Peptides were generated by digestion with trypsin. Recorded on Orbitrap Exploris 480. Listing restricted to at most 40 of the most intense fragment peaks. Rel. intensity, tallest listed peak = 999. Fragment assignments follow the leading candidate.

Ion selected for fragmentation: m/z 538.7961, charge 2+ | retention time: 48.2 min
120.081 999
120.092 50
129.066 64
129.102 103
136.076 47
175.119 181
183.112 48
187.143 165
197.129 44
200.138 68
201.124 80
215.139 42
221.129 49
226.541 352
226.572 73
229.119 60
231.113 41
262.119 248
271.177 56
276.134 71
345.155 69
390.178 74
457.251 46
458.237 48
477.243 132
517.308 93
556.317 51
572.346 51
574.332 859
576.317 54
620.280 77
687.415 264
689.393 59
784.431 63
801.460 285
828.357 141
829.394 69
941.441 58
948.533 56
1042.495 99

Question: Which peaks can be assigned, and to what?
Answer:
Imm-F	120.081
b2	129.066
y1	175.119
internal FN	262.119
y2-NH3	271.177
b3	276.134
b4	390.178
y4	517.308
y5-H2O	556.317
y5	574.332
y6	687.415
y7-NH3	784.431
y7	801.460
y8	948.533

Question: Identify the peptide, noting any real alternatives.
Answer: {"GAFNIGTQIR": "near certain"}

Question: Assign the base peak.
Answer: That's Imm-F at m/z 120.081, in other words the immonium ion of phenylalanine.

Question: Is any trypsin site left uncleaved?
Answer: Zero missed sites.